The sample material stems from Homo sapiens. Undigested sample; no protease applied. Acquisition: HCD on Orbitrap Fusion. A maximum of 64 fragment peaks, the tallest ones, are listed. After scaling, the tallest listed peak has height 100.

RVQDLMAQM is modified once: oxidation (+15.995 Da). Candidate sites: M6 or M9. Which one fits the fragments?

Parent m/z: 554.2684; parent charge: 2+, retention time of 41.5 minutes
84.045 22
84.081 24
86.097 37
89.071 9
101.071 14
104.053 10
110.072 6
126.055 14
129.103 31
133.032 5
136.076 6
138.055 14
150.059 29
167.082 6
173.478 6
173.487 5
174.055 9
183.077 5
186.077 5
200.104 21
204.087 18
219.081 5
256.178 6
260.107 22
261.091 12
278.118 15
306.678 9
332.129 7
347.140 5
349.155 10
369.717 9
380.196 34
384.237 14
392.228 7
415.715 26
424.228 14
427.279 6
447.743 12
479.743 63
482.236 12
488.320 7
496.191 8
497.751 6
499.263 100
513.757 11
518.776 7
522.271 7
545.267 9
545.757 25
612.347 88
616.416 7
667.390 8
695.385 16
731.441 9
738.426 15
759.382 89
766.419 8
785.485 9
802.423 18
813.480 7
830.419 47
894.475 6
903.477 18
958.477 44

The modification lies on M6, hence RVQDLM(ox)AQM. The evidence from b(8)++ at 479.743, b(6) at 759.382 and b(7) at 830.419 fits M6 and not M9.

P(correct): 0.99
Interpreted peaks:
mz,ion
150.06,y(1)
278.12,y(2)
349.16,y(3)
496.19,y(4)
256.18,b(2)
384.24,b(3)
499.26,b(4)
612.35,b(5)
306.68,b(5)++
759.38,b(6)
380.20,b(6)++
830.42,b(7)
415.72,b(7)++
958.48,b(8)
479.74,b(8)++
260.11,y(2)-H2O
261.09,y(2)-NH3
332.13,y(3)-NH3
482.24,b(4)-NH3
695.39,b(6)-CH4SO
766.42,b(7)-CH4SO
802.42,a(7)
522.27,p-CH4SO++
545.27,p-H2O++
545.76,p-NH3++
200.10,int AQ
219.08,int M(ox)A
347.14,int M(ox)AQ
84.05,Q-NH3 immonium
86.10,L/I immonium
101.07,Q immonium
104.05,M immonium